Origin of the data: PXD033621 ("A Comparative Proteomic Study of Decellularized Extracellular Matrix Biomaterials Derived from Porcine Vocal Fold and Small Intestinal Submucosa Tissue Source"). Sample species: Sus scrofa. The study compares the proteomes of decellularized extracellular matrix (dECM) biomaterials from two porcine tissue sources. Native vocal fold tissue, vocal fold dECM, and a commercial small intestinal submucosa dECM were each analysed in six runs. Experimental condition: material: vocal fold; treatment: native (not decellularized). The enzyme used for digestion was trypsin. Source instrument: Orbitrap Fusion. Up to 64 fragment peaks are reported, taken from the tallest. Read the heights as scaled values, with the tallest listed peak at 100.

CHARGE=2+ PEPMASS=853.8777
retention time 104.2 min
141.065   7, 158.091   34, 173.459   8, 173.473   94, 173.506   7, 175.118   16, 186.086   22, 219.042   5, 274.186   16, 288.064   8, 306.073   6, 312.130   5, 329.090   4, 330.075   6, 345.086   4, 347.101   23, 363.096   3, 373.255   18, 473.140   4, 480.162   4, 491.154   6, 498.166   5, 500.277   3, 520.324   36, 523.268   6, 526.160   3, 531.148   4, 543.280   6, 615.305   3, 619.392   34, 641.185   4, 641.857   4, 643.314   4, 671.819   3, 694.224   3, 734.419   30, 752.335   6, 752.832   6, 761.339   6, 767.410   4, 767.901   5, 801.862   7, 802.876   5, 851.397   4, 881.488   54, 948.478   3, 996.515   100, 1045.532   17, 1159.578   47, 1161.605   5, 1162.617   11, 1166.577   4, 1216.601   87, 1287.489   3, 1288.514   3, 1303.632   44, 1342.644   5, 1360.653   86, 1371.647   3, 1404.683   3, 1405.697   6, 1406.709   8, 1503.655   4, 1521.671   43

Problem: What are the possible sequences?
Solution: NAC(cm)GSGYDFDVFVVR, probability 0.99

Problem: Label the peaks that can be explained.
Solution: y8 = 996.515; y10 = 1216.601; y12 = 1360.653; y7 = 881.488; y9 = 1159.578; y11 = 1303.632; y13 = 1521.671; y4 = 520.324; y5 = 619.392; a2 = 158.091; y6 = 734.419; b3 = 347.101; b2 = 186.086; y3 = 373.255; y2 = 274.186; y1 = 175.118; C(cm)GS-H2O internal = 288.064; y13++ = 761.339; b5 = 491.154; y13-H2O++ iso1 = 752.832; b3-NH3 = 330.075; C(cm)GS internal = 306.073; y13-H2O++ = 752.335; y12-H2O = 1342.644; C(cm)G internal = 219.042; y13-H2O = 1503.655; b6-NH3 = 531.148; b3-H2O = 329.090; b5-H2O = 473.140; y11-H2O++ = 643.314; C(cm)GSG internal = 363.096; y12-H2O++ = 671.819